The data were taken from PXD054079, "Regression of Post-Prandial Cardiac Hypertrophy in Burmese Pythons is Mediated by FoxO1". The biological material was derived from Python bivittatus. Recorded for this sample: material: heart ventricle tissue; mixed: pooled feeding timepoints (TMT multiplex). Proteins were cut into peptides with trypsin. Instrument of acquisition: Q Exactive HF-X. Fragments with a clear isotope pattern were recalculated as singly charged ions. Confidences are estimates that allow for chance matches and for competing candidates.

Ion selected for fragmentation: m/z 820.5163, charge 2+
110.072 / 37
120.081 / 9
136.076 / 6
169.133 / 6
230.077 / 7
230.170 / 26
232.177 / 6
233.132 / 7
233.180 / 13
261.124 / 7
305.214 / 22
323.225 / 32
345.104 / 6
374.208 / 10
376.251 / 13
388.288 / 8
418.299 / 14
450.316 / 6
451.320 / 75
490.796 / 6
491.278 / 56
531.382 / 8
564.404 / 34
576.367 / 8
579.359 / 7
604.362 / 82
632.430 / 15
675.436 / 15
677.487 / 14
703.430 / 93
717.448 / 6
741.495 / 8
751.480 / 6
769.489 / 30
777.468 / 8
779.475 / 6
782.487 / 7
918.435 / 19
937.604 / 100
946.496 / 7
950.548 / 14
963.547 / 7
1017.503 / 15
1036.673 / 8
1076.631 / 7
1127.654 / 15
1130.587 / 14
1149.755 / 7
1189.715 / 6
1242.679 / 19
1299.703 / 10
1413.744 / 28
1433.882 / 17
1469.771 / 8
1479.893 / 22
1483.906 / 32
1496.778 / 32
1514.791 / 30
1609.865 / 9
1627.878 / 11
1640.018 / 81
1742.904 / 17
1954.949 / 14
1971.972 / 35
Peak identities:
y1	451.320
y2	564.404
y3	677.487
y5	937.604
y6	1036.673
y7	1149.755
b1	376.251
b2	491.278
b3	604.362
b4	703.430
b6	963.547
b7	1076.631
b8	1189.715
a3	576.367
a4	675.436
parent	1640.018
PY internal	261.124
PYL internal	374.208
imm Y	136.076
whole tag	305.214
First choice: (tmtpro)-ADLVPYLLK(tmtpro) - firm
Calculated mass: 1639.0206 Da; Backbone bonds with an ion: 7 of 8; Source protein: DnaJ homolog subfamily C member 13 (DNAJC13, A0A9F5IX08); Protein's organism: Python bivittatus; Precursor neutral mass: 1639.018 Da